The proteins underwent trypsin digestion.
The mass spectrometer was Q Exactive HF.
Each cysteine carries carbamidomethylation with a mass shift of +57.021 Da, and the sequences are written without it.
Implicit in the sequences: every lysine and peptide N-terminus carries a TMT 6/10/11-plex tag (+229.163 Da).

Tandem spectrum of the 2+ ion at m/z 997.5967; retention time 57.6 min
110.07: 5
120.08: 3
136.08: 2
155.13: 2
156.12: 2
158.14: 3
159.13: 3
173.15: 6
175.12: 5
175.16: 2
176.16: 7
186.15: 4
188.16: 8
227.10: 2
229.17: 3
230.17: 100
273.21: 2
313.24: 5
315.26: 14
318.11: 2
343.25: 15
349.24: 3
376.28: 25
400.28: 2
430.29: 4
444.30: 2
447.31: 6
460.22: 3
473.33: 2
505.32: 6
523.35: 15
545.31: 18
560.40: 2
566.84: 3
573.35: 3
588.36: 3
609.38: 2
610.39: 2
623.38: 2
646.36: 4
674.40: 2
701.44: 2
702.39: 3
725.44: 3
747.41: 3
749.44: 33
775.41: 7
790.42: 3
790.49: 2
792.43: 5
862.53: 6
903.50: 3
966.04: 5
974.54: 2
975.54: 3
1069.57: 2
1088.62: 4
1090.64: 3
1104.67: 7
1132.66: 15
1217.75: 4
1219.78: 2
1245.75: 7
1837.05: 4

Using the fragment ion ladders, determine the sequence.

Given a precursor m/z of 997.5967 and a charge of 2+, the neutral mass equals 1993.179 Da.

y-ion series, C-terminus onward, starting at 19.018 (water plus a proton):
y1 376.28: +357.26 = K(+229.16)
y2 523.35: +147.07 = F
y4 749.44: +226.09 = a gap, perhaps E + P
y5 862.53: +113.09 = L/I
y6 1219.78: +357.25 = K(+229.16)
Subtract the last y ion from the whole peptide (MH+): 774.41 = residues left unassigned

Reading the b ions from the N-terminus, with a proton (1.007) as the start:
b1 343.25: +342.24 = L/I with the terminal +229.16
b2 430.29: +87.04 = S
b3 545.31: +115.02 = D
b4 646.36: +101.05 = T
b5 775.41: +129.05 = E
b6 1132.66: +357.25 = K(+229.16)
b7 1245.75: +113.09 = L/I

Reading, N- to C-terminus: LSDTEKL(226.09 Da)FK (unresolved stretches are given as masses). L is written for L/I.

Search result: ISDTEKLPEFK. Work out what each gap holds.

PE weighs 226.095, for the gap of 226.09.
Whole peptide: calculated 1993.170 Da, measured 1993.179.

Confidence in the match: 0.99
Marked peaks:
230.17	whole tag
749.44	y4+
376.28	y1+
545.31	b3+
1132.66	b6+
343.25	b1+
523.35	y2+
315.26	a1+
775.41	b5+
1245.75	b7+
1104.67	a6+
862.53	y5+
1217.75	a7+
430.29	b2+
646.36	b4+
725.44	y8++
566.84	b6++
588.36	TEK internal
747.41	a5+
120.08	imm F
701.44	TEKL internal
623.38	b7++
610.39	y6++
227.10	PE internal
1219.78	y6+